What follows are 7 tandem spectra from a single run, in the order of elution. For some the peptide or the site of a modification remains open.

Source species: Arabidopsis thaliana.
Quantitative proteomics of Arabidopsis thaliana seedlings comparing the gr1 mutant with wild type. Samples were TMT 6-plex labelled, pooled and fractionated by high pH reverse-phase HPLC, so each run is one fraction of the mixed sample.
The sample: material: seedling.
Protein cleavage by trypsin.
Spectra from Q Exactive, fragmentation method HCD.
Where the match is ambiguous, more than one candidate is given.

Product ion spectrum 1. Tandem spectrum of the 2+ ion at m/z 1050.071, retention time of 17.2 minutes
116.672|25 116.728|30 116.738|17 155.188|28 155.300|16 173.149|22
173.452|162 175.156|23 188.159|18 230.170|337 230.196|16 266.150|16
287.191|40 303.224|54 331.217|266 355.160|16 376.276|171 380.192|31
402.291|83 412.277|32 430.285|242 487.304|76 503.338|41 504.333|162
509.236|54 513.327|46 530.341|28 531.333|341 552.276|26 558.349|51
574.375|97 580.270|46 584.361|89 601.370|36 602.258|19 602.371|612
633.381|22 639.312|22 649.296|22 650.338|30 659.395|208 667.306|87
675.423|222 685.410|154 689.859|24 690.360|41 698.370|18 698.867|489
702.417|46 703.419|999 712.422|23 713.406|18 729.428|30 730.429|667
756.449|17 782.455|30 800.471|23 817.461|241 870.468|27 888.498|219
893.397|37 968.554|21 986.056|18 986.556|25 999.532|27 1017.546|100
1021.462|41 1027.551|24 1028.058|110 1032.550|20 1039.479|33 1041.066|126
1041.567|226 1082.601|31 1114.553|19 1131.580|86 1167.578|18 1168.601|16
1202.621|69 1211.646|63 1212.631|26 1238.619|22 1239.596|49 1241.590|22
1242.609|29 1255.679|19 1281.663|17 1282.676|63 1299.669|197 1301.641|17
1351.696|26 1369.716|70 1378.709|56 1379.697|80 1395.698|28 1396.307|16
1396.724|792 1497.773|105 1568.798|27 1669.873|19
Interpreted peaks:
376.276 → y1
504.333 → y2
633.381 → y3
730.429 → y4
817.461 → y5
888.498 → y6
1017.546 → y7
1131.580 → y8
1202.621 → y9
1299.669 → y10
650.338 → y10^2
1396.724 → y11
698.867 → y11^2
1497.773 → y12
1568.798 → y13
331.217 → b1
430.285 → b2
531.333 → b3
602.371 → b4
703.419 → b5
800.471 → b6
968.554 → b8
1082.601 → b9
1211.646 → b10
1282.676 → b11
1369.716 → b12
487.304 → y2-NH3
712.422 → y4-H2O
713.406 → y4-NH3
999.532 → y7-H2O
1114.553 → y8-NH3
1281.663 → y10-H2O
1378.709 → y11-H2O
1379.697 → y11-NH3
689.859 → y11-H2O^2
690.360 → y11-NH3^2
412.277 → b2-H2O
513.327 → b3-H2O
584.361 → b4-H2O
685.410 → b5-H2O
782.455 → b6-H2O
1351.696 → b12-H2O
303.224 → a1
402.291 → a2
503.338 → a3
574.375 → a4
675.423 → a5
1041.066 → precursor-H2O^2
1041.567 → precursor-NH3^2
266.150 → PPA internal
355.160 → PEQ internal
380.192 → PPAN internal
509.236 → PPANE internal
580.270 → PPANEA internal
230.170 → intact tag
Proposed peptides:
1) [+229.1629]-TVTATPPANEASPEQK[+229.1629], probability 99%
Theoretical neutral mass: 2098.1312 Da; Matched intensity: 83%; Bonds covered: 15 of 15; Termini: one end was not made by the enzyme

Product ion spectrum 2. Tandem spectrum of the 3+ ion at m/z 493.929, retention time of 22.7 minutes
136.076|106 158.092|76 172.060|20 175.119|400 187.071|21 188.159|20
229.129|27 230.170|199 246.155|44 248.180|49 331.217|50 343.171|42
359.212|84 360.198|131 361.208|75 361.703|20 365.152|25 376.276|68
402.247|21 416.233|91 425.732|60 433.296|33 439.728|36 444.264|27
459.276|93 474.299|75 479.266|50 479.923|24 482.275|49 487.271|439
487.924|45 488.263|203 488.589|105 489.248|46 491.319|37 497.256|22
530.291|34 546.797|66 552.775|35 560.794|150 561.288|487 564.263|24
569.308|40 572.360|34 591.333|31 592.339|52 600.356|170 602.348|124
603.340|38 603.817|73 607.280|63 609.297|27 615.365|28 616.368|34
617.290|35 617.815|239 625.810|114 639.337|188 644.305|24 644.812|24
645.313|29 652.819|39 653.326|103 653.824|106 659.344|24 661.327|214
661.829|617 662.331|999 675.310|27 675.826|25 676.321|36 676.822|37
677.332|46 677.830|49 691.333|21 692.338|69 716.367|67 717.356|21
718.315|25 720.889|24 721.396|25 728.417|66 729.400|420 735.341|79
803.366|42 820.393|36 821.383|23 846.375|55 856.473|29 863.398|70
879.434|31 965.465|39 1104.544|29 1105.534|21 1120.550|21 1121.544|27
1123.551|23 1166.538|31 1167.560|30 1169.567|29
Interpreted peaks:
175.119 → y1
246.155 → y2
360.198 → y3
497.256 → y8^2
561.288 → y10^2
359.212 → b1
416.233 → b2
487.271 → b3
600.356 → b4
728.417 → b5
856.473 → b6
158.092 → y1-NH3
229.129 → y2-NH3
343.171 → y3-NH3
607.280 → y5-NH3
735.341 → y6-NH3
863.398 → y7-NH3
1104.544 → y10-NH3
552.775 → y10-NH3^2
331.217 → a1
459.276 → a3
572.360 → a4
487.924 → precursor-H2O^3
230.170 → intact tag
Proposed peptides:
1) [+229.1629]-EGAIQQLENAR and a sodium ion in place of a proton (+21.982 Da), position not fixed by the fragments, probability 90%

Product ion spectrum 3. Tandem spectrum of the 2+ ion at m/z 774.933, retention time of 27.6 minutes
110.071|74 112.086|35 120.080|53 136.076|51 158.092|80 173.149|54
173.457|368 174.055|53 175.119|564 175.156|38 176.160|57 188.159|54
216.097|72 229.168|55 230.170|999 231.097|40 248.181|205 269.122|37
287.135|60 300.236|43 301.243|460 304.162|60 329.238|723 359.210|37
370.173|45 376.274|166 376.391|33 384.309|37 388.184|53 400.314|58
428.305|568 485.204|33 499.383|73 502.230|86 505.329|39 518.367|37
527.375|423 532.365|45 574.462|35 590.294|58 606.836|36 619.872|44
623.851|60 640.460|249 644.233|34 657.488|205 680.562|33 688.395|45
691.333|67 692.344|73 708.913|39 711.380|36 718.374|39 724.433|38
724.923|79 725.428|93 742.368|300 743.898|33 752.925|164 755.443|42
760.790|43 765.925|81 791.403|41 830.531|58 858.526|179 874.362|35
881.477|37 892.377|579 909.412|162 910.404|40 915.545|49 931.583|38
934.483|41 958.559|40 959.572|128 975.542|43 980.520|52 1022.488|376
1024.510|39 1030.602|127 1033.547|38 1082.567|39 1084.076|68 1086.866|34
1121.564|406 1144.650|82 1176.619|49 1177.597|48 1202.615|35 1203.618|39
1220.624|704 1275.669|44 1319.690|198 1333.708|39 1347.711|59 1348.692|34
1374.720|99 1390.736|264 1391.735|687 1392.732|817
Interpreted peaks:
175.119 → y1
304.162 → y2
590.294 → y5
691.333 → y6
909.412 → y7
1022.488 → y8
1121.564 → y9
1220.624 → y10
329.238 → b1
428.305 → b2
527.375 → b3
640.460 → b4
858.526 → b5
959.572 → b6
1030.602 → b7
1144.650 → b8
158.092 → y1-NH3
287.135 → y2-NH3
388.184 → y3-NH3
502.230 → y4-NH3
892.377 → y7-NH3
1202.615 → y10-H2O
301.243 → a1
400.314 → a2
499.383 → a3
830.531 → a5
931.583 → a6
765.925 → precursor-H2O^2
216.097 → NT internal
231.097 → TE internal
112.086 → immonium R-NH3
230.170 → intact tag
1203.618 → y10-H2O M+1
Proposed peptides:
1) [+229.1629]-VVVLW[+31.9898]TANTER, probability 90%
Theoretical neutral mass: 1547.8510 Da; Matched intensity: 56%; Bonds covered: 10 of 10

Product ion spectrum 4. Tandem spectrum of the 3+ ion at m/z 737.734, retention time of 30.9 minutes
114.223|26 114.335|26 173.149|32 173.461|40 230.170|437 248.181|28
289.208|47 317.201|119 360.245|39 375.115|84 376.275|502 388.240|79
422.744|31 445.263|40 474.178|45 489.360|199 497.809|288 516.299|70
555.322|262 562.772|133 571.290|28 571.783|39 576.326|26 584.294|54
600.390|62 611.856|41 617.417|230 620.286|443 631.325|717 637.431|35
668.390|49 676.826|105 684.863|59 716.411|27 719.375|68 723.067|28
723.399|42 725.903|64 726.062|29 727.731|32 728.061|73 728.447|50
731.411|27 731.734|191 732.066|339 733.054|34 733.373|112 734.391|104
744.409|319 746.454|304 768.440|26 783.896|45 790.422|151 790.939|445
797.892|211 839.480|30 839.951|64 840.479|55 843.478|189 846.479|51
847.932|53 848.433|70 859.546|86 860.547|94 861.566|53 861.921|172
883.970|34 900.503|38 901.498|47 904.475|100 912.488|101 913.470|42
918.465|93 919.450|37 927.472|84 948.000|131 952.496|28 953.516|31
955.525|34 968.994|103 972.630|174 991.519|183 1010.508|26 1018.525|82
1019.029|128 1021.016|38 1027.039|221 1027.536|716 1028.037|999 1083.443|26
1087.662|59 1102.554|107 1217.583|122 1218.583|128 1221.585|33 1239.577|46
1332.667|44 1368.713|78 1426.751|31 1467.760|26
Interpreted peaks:
376.275 → y1
489.360 → y2
617.417 → y3
746.454 → y4
859.546 → y5
972.630 → y6
555.322 → y7^2
1368.713 → y10
684.863 → y10^2
734.391 → y11^2
790.939 → y12^2
883.970 → y14^2
912.488 → y15^2
948.000 → y16^2
317.201 → b1
388.240 → b2
445.263 → b3
516.299 → b4
631.325 → b5
744.409 → b6
843.478 → b7
900.503 → b8
1102.554 → b10
1239.577 → b11
600.390 → y3-NH3
728.447 → y4-H2O
289.208 → a1
360.245 → a2
716.411 → a6
731.734 → precursor-H2O^3
732.066 → precursor-NH3^3
230.170 → intact tag
860.547 → y5 M+1
Proposed peptides:
1) [+229.1629]-SAGADIVGSDDLIEQIK[+229.1629] + a sodium ion in place of a proton (+21.982 Da) (site open), probability 90%

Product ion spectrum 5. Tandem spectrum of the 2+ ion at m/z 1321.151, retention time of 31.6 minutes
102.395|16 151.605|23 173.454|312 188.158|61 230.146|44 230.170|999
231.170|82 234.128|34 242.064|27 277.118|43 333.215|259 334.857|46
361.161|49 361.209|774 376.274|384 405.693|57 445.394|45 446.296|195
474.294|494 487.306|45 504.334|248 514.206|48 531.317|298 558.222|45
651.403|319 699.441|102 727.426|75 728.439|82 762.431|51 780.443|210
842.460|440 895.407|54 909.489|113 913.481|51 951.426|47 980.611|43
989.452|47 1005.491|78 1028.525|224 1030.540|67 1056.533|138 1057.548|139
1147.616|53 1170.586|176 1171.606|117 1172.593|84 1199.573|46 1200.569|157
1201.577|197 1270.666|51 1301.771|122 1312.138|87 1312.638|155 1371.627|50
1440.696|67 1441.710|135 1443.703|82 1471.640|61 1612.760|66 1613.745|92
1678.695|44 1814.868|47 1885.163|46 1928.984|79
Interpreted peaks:
376.274 → y1
504.334 → y2
651.403 → y3
780.443 → y4
909.489 → y5
1270.666 → y8
1441.710 → y10
1613.745 → y12
361.209 → b1
474.294 → b2
531.317 → b3
727.426 → b5
842.460 → b6
1028.525 → b8
1200.569 → b10
1371.627 → b12
487.306 → y2-NH3
762.431 → y4-H2O
333.215 → a1
446.296 → a2
699.441 → a5
1312.138 → precursor-H2O^2
1312.638 → precursor-NH3^2
277.118 → FE internal
230.170 → intact tag
1201.577 → b10 M+1
Proposed peptides:
1) [+229.1629]-MIGPVDADGDGNVN[+0.9840]FEEFQK[+229.1629], probability 25%
2) [+229.1629]-MIGPVDADGDGNVNFEEFQK[+229.1629] as its M+1 isotope, probability 20%
3) [+229.1629]-MIGPVDADGDGN[+0.9840]VNFEEFQK[+229.1629], probability 20%

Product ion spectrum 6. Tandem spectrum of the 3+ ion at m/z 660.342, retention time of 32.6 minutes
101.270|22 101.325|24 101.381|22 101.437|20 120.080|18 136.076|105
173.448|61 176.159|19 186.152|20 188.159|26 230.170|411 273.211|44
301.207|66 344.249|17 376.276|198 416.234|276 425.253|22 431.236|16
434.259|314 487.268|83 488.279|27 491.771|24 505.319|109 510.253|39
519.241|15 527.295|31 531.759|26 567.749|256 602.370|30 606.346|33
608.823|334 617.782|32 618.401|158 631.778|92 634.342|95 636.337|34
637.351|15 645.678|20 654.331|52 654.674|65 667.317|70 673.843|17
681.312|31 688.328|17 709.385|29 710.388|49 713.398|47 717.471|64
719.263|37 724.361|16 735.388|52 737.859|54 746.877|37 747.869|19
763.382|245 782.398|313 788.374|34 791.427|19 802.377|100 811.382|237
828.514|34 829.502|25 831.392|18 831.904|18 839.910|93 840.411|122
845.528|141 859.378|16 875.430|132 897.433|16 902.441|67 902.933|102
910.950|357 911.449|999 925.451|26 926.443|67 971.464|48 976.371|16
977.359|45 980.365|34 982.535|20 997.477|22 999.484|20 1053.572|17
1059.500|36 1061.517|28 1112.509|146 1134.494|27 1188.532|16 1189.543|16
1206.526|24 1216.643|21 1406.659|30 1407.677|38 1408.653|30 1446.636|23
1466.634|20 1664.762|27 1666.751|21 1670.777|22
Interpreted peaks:
376.276 → y1
505.319 → y2
618.401 → y3
717.471 → y4
845.528 → y5
982.535 → y6
491.771 → y6^2
1053.572 → y7
527.295 → y7^2
1216.643 → y8
608.823 → y8^2
746.877 → y10^2
782.398 → y11^2
839.910 → y12^2
301.207 → b1
416.234 → b2
487.268 → b3
634.342 → b4
763.382 → b5
926.443 → b6
997.477 → b7
1134.494 → b8
831.392 → y12-NH3^2
273.211 → a1
606.346 → a4
735.388 → a5
654.331 → precursor-H2O^3
654.674 → precursor-NH3^3
120.080 → immonium F
136.076 → immonium Y
230.170 → intact tag
840.411 → y12^2 M+1
Proposed peptides:
1) [+229.1629]-ADAFEYADQVLEK[+229.1629] with a sodium ion in place of a proton (+21.982 Da) (unlocalised), probability 90%

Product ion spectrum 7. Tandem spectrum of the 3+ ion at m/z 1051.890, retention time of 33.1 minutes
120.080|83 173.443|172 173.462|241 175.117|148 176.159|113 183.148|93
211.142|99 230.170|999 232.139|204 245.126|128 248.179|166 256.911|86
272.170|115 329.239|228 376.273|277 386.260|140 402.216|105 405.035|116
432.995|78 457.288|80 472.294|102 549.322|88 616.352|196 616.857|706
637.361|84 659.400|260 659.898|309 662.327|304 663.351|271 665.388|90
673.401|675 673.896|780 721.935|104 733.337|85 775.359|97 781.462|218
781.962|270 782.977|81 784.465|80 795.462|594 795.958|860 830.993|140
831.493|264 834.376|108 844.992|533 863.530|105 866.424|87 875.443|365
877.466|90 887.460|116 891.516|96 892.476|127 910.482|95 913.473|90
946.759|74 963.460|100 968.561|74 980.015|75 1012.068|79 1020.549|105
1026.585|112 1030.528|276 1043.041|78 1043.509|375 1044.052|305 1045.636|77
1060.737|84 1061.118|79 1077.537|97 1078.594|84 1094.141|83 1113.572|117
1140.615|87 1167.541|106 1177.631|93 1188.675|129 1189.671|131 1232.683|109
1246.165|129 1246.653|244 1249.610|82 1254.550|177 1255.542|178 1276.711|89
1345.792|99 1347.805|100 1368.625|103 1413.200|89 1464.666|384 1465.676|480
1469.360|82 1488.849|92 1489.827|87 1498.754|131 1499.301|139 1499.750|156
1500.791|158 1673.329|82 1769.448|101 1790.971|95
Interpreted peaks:
175.117 → y1
662.327 → y5
834.376 → y7
1254.550 → y11
1464.666 → y13
329.239 → b1
386.260 → b2
549.322 → b3
875.443 → b6
1232.683 → b7
616.857 → b7^2
1345.792 → b8
673.401 → b8^2
721.935 → b9^2
795.462 → b10^2
844.992 → b11^2
1188.675 → b18^2
1246.165 → b19^2
120.080 → immonium F
230.170 → intact tag
673.896 → b8^2 M+1
795.958 → b10^2 M+1
1465.676 → y13 M+1
Proposed peptides:
1) [+229.1629]-VGYNPDK[+229.1629]IPFVPISGFEGDNMIER as its M+1 isotope, probability 99%
Theoretical neutral mass: 3151.6418 Da; Matched intensity: 45%; Bonds covered: 14 of 23